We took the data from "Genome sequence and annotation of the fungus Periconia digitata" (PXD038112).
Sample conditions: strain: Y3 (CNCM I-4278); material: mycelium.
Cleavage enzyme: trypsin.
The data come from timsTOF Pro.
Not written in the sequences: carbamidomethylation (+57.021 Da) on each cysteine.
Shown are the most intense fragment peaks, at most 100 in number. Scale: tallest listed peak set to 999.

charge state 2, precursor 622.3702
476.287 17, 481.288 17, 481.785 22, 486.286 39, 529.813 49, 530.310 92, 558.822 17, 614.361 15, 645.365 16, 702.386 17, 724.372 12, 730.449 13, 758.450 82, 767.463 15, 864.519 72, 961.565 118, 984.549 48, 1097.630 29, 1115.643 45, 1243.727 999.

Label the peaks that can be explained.
- 486.29: y4
- 767.46: y7 +PAL
- 864.52: y8 +P
- 961.57: y9 +P
- 481.29: y9++
- 529.81: y10++ +P
- 1115.64: y11 +G
- 645.37: b7
- 758.45: b8 +L
- 984.55: b10 +PE
- 1097.63: b11 +L
- 1243.73: prec
- 476.29: internal PPPAL

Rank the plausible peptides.
KGPPPPALPELK
Estimated confidence: very strong

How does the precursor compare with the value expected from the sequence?
Against the calculated m/z of 622.3741, the error is -6.2 ppm.

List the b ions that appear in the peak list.
b7, b8, b10 and b11.